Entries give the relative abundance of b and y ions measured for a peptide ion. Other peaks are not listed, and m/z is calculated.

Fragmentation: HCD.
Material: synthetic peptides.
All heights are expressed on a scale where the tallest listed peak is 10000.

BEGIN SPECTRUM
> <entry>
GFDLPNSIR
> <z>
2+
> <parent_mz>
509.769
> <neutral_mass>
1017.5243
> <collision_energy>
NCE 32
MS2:
175.119 662 (y1)
205.097 2246 (b2)
288.203 137 (y2)
293.669 874 (y5++)
320.124 4604 (b3)
350.211 119 (y6++)
375.235 199 (y3)
433.208 90 (b4)
489.278 469 (y4)
586.331 10000 (y5)
699.415 1449 (y6)
814.442 2505 (y7)
END SPECTRUM

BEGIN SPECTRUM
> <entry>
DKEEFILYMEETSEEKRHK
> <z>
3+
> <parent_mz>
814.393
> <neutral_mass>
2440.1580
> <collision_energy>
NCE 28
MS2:
147.113 4949 (y1)
244.129 3809 (b2)
373.172 1637 (b3)
585.281 1271 (b9++)
702.333 2025 (y11++)
783.865 4141 (y12++)
840.406 4980 (y13++)
896.949 4192 (y14++)
913.485 1959 (y7)
970.483 5669 (y15++)
1014.533 1866 (y8)
1035.004 6538 (y16++)
1099.525 10000 (y17++)
END SPECTRUM

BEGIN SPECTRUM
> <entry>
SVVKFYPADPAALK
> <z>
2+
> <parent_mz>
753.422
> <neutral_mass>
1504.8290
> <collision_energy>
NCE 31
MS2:
147.113 1277 (y1)
187.108 3660 (b2)
260.197 1124 (y2)
286.176 1304 (b3)
331.234 831 (y3)
391.724 95 (y8++)
402.271 272 (y4)
411.231 85 (b7++)
414.271 908 (b4)
499.324 10000 (y5)
504.263 276 (b9++)
552.790 775 (b10++)
561.340 2996 (b5)
588.308 277 (b11++)
610.837 1849 (y11++)
614.351 517 (y6)
660.372 750 (y12++)
685.388 232 (y7)
724.403 2191 (b6)
782.441 6631 (y8)
892.493 170 (b8)
945.504 4373 (y9)
1007.520 1881 (b9)
1092.572 4272 (y10)
1175.609 99 (b11)
1220.667 1069 (y11)
1246.647 416 (b12)
1319.736 254 (y12)
1359.731 195 (b13)
END SPECTRUM

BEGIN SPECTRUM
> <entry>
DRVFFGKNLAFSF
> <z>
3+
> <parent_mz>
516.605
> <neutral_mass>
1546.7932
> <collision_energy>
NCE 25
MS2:
166.086 10000 (y1)
253.118 8062 (y2)
272.135 459 (b2)
371.204 859 (b3)
400.187 551 (y3)
425.732 155 (b7++)
482.754 339 (b8++)
518.272 2908 (b4)
539.296 1152 (b9++)
574.814 2935 (b10++)
648.348 5117 (b11++)
665.341 3025 (b5)
691.864 3105 (b12++)
722.362 970 (b6)
850.457 372 (b7)
883.467 263 (y8)
1077.584 106 (b9)
END SPECTRUM

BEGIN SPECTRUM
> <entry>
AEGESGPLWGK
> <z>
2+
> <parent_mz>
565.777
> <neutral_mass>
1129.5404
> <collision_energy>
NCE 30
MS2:
147.113 373 (y1)
201.087 5669 (b2)
204.134 2974 (y2)
258.108 1605 (b3)
300.679 90 (y5++)
372.706 69 (y7++)
387.151 485 (b4)
390.214 3179 (y3)
465.738 199 (y9++)
474.183 75 (b5)
503.298 175 (y4)
600.350 1727 (y5)
657.372 2510 (y6)
741.341 81 (b8)
744.404 5854 (y7)
873.446 767 (y8)
927.421 237 (b9)
930.468 10000 (y9)
1059.510 221 (y10)
END SPECTRUM

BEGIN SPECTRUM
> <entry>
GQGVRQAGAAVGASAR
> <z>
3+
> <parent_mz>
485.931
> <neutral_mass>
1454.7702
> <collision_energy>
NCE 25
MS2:
175.119 197 (y1)
186.087 698 (b2)
243.109 141 (b3)
280.661 1155 (y6++)
333.188 534 (y3)
404.225 1348 (y4)
413.220 1479 (b9++)
448.738 2844 (b10++)
461.247 10000 (y5)
498.273 616 (b11++)
498.278 616 (b5)
526.783 214 (b12++)
557.807 216 (y12++)
560.315 3271 (y6)
607.342 284 (y13++)
631.352 1348 (y7)
635.852 4478 (y14++)
754.395 349 (b8)
759.411 277 (y9)
825.433 1281 (b9)
896.470 2573 (b10)
END SPECTRUM

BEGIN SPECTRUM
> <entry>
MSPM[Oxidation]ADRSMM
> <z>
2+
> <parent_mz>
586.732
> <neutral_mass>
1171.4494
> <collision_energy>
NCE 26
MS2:
150.058 195 (y1)
219.080 420 (b2)
281.099 99 (y2)
403.170 266 (b7++)
446.686 53 (b8++)
477.696 10000 (y8++)
512.206 174 (b9++)
521.212 621 (y9++)
524.232 59 (y4)
639.259 105 (y5)
710.296 464 (y6)
805.333 117 (b7)
857.331 438 (y7)
892.365 92 (b8)
954.384 1370 (y8)
1023.406 117 (b9)
1041.416 249 (y9)
END SPECTRUM

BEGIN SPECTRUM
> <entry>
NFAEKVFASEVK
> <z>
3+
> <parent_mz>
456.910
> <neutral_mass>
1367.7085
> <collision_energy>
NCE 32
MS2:
147.113 5288 (y1)
231.632 297 (y4++)
246.181 7881 (y2)
262.119 1936 (b2)
267.150 361 (y5++)
333.156 759 (b3)
340.684 572 (y6++)
375.224 1053 (y3)
454.266 3220 (y8++)
462.198 332 (b4)
462.256 6919 (y4)
518.787 1476 (y9++)
533.293 8755 (y5)
554.306 3687 (y10++)
590.293 166 (b5)
627.840 885 (y11++)
680.361 10000 (y6)
689.362 325 (b6)
779.430 6011 (y7)
907.525 1561 (y8)
1036.567 239 (y9)
END SPECTRUM

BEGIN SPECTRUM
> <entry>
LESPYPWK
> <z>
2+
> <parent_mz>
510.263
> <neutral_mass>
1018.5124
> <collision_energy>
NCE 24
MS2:
147.113 464 (y1)
243.134 6265 (b2)
330.166 1381 (b3)
333.192 176 (y2)
345.684 468 (y5++)
389.200 1401 (y6++)
430.245 1831 (y3)
590.282 70 (b5)
593.308 591 (y4)
687.335 67 (b6)
690.361 3047 (y5)
777.393 10000 (y6)
873.414 95 (b7)
906.436 1942 (y7)
END SPECTRUM

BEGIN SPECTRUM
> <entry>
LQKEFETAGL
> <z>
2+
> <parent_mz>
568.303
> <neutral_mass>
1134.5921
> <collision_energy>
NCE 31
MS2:
132.102 6626 (y1)
189.123 10000 (y2)
242.150 3425 (b2)
260.160 1743 (y3)
499.287 1433 (b4)
646.356 1158 (b5)
775.398 1504 (b6)
876.446 1921 (b7)
894.457 5542 (y8)
947.483 1587 (b8)
1004.505 1569 (b9)
END SPECTRUM

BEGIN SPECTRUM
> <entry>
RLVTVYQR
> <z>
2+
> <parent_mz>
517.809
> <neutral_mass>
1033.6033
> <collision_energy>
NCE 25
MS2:
175.119 7393 (y1)
369.261 1132 (b3)
569.377 7295 (b5)
666.357 1227 (y5)
732.440 5464 (b6)
765.425 2100 (y6)
860.499 10000 (b7)
878.509 9956 (y7)
END SPECTRUM

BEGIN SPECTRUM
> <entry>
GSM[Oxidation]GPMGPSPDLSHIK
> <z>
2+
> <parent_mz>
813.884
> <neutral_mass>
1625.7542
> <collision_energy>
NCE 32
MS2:
147.113 950 (y1)
260.197 1527 (y2)
292.096 706 (b3)
349.118 1523 (b4)
397.256 1968 (y3)
484.288 1938 (y4)
497.272 449 (y9++)
525.783 657 (y10++)
577.211 606 (b6)
597.372 2167 (y5)
634.232 598 (b7)
639.829 2783 (y12++)
668.340 1990 (y13++)
712.399 217 (y6)
741.858 524 (y14++)
809.452 4453 (y7)
896.484 1338 (y8)
993.536 9258 (y9)
1050.558 10000 (y10)
1181.598 2294 (y11)
1278.651 3218 (y12)
1335.673 3101 (y13)
1367.572 237 (b14)
END SPECTRUM

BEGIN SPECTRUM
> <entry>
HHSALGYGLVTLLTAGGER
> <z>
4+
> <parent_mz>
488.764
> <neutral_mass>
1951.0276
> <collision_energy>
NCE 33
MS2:
175.119 1509 (y1)
181.582 89 (b3++)
217.101 140 (b4++)
245.124 261 (y5++)
275.125 1157 (b2)
295.648 103 (y6++)
302.154 267 (b6++)
304.162 95 (y2)
361.183 544 (y3)
362.157 265 (b3)
383.685 425 (b7++)
412.196 2598 (b8++)
418.204 4546 (y4)
433.194 1128 (b4)
468.738 1766 (b9++)
489.242 10000 (y5)
518.272 765 (b10++)
546.278 1080 (b5)
568.796 1069 (b11++)
590.289 5845 (y6)
603.300 2020 (b6)
703.373 2350 (y7)
766.363 507 (b7)
816.457 520 (y8)
823.385 2976 (b8)
917.505 504 (y9)
936.469 1909 (b9)
1035.537 140 (b10)
END SPECTRUM